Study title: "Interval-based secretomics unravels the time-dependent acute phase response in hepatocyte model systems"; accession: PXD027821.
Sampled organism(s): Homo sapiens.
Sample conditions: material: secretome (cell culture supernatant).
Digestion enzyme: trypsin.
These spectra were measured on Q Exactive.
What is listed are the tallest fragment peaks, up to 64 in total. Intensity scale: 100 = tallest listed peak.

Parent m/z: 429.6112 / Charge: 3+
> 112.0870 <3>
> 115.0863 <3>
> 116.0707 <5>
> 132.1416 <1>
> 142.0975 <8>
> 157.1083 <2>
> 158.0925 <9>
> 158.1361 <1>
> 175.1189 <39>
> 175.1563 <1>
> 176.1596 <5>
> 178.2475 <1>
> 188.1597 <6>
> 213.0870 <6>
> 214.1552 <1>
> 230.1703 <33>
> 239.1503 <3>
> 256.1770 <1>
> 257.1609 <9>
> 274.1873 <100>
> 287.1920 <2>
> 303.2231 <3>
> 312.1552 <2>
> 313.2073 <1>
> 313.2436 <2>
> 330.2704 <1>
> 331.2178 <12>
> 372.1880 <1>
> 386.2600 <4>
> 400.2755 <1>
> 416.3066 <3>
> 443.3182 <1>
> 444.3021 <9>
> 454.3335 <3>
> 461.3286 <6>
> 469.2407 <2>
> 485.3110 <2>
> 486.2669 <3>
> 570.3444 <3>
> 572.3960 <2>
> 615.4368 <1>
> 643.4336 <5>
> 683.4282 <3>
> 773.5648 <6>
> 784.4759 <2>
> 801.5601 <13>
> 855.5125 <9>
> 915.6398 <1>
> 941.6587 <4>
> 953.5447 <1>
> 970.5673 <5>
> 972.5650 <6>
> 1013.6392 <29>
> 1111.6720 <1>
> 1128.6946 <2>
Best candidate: (tmt)-TIK(tmt)PDVR
Certainty: 99%
Competing matches: none
Formula: C52[13C]8H105N13[15N]2O15
Calculated mass: 1285.8124 Da
Error: -0.5 ppm
Matched intensity: 75%
Protein match: Fibronectin (FN1, P02751)
Protein's organism: Homo sapiens
Explained peaks: 112.0870 [immonium R-NH3] | 157.1083 [y1-H2O] | 158.0925 [y1-NH3] | 175.1189 [y1] | 213.0870 [internal PD] | 230.1703 [cleaved tag] | 256.1770 [y2-H2O] | 257.1609 [y2-NH3] | 274.1873 [y2] | 303.2231 [a1] | 312.1552 [internal PDV] | 331.2178 [b1] | 372.1880 [y3-NH3] | 416.3066 [a2] | 444.3021 [b2] | 469.2407 [y4-NH3] | 486.2669 [y4] | 570.3444 [internal K(tmt)PD] | 683.4282 [internal IK(tmt)PD] | 773.5648 [a3] | 801.5601 [b3] | 1013.6392 [b5]